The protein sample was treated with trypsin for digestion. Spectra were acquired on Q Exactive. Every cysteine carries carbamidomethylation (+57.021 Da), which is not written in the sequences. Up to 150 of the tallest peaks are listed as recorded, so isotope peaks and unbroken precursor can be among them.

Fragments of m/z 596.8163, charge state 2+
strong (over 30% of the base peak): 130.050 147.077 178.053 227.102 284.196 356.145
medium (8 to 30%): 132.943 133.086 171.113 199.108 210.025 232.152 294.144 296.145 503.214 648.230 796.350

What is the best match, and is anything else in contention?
{"LGLIPEEFFQ": "99%"}

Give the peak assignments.
y1+ 147.077 | y2+ 294.144 | y6+ 796.350 | b2+ 171.113 | b3+ 284.196 | y1-NH3+ 130.050 | PEE internal 356.145 | PEEF internal 503.214

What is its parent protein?
ATP synthase peripheral stalk subunit b, mitochondrial (Atp5pb, Q9CQQ7), residues 56 to 65.

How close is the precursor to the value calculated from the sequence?
m/z calculated: 596.8161. Resulting error: +0.4 ppm.